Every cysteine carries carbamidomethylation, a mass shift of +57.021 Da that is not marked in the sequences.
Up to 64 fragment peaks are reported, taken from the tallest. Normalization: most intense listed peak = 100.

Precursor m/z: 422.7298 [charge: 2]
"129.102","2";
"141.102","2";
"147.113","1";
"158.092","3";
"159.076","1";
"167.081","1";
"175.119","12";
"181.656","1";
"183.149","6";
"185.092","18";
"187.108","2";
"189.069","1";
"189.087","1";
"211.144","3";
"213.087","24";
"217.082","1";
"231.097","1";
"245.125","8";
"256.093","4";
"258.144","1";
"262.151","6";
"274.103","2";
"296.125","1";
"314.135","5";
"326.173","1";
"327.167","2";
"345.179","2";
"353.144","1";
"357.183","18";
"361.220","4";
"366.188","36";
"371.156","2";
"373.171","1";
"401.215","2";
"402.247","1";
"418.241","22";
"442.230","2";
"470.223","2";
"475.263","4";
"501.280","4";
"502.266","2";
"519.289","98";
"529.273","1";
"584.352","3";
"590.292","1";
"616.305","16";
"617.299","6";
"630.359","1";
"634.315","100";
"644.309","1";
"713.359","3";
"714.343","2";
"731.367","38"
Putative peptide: LPDTGVSR
Confidence: 99%
Monoisotopic mass: 843.4450 Da; Share of listed intensity explained: 93%; Cleavages seen: 7 of 7; From protein: FHA domain-containing protein FhaA (fhaA, P71590); Residues whose order the peaks leave open: none
Identified fragments: 175.119 = y1, 262.151 = y2, 361.220 = y3, 418.241 = y4, 519.289 = y5, 634.315 = y6, 731.367 = y7, 366.188 = y7^2, 211.144 = b2, 326.173 = b3, 158.092 = y1-NH3, 245.125 = y2-NH3, 401.215 = y4-NH3, 501.280 = y5-H2O, 502.266 = y5-NH3, 616.305 = y6-H2O, 713.359 = y7-H2O, 714.343 = y7-NH3, 357.183 = y7-H2O^2, 183.149 = a2, 159.076 = int TG, 185.092 = int PD-CO, 187.108 = int VS, 189.087 = int DT-CO, 213.087 = int PD, 217.082 = int DT, 256.093 = int DTG-H2O, 258.144 = int TGV, 274.103 = int DTG, 296.125 = int PDT-H2O, 314.135 = int PDT, 345.179 = int TGVS, 371.156 = int PDTG, 373.171 = int DTGV, 470.223 = int PDTGV

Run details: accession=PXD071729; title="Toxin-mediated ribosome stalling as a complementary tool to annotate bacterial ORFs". Derived from Mycobacterium tuberculosis H37Rv. The protease here was trypsin. Recorded on Orbitrap Eclipse.